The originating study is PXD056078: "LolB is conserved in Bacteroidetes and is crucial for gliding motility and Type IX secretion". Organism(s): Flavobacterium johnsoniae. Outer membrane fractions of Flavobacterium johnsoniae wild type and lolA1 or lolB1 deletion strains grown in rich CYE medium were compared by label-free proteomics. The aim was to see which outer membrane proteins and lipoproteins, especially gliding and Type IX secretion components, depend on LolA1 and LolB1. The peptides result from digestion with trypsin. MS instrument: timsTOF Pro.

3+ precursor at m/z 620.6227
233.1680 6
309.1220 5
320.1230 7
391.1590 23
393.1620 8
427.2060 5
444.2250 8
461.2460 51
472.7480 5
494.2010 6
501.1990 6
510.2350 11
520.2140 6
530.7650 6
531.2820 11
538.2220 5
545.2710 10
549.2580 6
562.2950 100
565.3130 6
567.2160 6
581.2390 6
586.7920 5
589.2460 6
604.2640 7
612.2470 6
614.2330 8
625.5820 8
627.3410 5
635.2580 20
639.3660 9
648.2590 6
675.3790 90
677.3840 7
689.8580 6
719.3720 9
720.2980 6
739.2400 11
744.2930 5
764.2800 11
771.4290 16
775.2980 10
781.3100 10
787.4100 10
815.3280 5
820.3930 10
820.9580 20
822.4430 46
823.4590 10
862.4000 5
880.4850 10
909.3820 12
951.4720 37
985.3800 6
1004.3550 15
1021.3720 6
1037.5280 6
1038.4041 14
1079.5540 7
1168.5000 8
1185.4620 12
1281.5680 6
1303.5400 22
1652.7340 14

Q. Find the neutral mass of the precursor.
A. It comes to 1858.846 Da, via (m/z − 1.00728) × 3.

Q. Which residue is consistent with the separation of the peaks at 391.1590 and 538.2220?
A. The spacing of 147.0630 matches phenylalanine (F), whose residue mass is 147.0684.

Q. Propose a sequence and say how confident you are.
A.
1. FGDAFNEQEFITTNAR	0.99

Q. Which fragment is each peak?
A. 562.2950 [y5]; 675.3790 [y6]; 461.2460 [y4]; 822.4430 [y7]; 951.4720 [y8]; 391.1590 [b4]; 635.2580 [b6-NH3]; 1038.4041 [b9]; 909.3820 [b8]; 1185.4620 [b10]; 510.2350 [a5]; 764.2800 [b7-NH3]; 531.2820 [y9-H2O^2]; 545.2710 [y5-NH3]; 781.3100 [b7]; 444.2250 [y4-NH3]; 320.1230 [b3]; 1079.5540 [y9]; 520.2140 [b5-H2O]; 1021.3720 [b9-NH3]; 538.2220 [b5]

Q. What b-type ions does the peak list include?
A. b3, b4, b5, b7, b8, b9 and b10.